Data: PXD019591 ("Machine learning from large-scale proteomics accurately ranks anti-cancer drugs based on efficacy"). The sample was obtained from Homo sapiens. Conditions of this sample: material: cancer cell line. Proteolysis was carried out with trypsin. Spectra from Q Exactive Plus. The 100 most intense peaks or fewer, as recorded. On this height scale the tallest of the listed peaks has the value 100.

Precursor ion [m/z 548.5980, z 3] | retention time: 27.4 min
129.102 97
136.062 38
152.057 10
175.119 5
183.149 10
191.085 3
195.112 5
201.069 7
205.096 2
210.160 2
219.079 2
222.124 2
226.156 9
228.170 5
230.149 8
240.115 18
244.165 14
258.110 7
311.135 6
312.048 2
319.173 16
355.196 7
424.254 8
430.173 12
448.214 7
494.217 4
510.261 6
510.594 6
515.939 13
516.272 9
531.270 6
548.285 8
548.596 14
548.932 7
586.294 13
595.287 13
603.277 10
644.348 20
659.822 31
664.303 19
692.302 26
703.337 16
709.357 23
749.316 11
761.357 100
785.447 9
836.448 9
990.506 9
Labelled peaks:
175.119,y1
210.160,b2-H2O
226.156,int. KP
228.170,b2
230.149,int. TK
258.110,int. EQ
319.173,y3
430.173,y7²⁺
448.214,y4
494.217,y8²⁺
515.939,parent-H3PO4³⁺
516.272,parent-H3PO4³⁺ isotope
531.270,y10-H3PO4²⁺
548.596,parent³⁺
548.932,parent³⁺ isotope
595.287,y5
659.822,y12-H3PO4²⁺
664.303,y6-H3PO4
709.357,y13-H3PO4²⁺
761.357,y7-H3PO4
785.447,b7
990.506,y9-H3PO4
Interpretation: KVEQATKPS[Phospho]FESGR [99%]
Elemental formula: C67H111N20O26P; Theoretical neutral mass: 1642.7716 Da; Precursor mass error: +0.3 ppm; Matched intensity: 48%; Backbone bonds with an ion: 7 of 13; Precursor neutral mass: 1642.772 Da; Termini: one end was not made by the enzyme; Order not shown by the fragments: K1-V2, E3-T6, P8-S9, S12-G13